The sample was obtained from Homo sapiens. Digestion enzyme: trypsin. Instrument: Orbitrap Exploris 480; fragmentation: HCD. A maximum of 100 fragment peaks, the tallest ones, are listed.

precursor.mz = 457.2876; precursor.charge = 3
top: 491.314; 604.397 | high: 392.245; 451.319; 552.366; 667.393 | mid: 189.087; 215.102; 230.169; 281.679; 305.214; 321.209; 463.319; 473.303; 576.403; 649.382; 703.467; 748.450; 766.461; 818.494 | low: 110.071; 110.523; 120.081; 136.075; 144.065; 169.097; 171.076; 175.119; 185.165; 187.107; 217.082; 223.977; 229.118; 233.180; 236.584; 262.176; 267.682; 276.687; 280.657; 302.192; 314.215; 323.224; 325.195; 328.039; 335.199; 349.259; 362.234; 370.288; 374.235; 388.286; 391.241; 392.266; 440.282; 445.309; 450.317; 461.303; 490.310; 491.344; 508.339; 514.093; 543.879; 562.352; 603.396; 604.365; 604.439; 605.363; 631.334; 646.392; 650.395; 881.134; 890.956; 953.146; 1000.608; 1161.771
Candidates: {"[TMTpro]-SVIVDTK[TMTpro]": 0.95}
PTMs: a TMTpro tag on the N-terminus and a TMTpro tag on K7
Molecular formula: C49[13C]14H110N10[15N]4O18
Monoisotopic mass: 1368.8474 Da
Backbone bonds with an ion: 6 of 6
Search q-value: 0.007
Neutral mass: 1368.841 Da
Annotation:
y1: 451.319
y2: 552.366
y2++: 276.687
y3: 667.393
y4: 766.461
b1: 392.245
b2: 491.314
b3: 604.397
b4: 703.467
b5: 818.494
y2-H2O++: 267.682
y3-H2O: 649.382
y3-H2O++: 325.195
y4-H2O: 748.450
b2-H2O: 473.303
a2: 463.319
a3: 576.403
int VD-CO: 187.107
int DT-CO: 189.087
int VD: 215.102
int DT: 217.082
tag ion: 305.214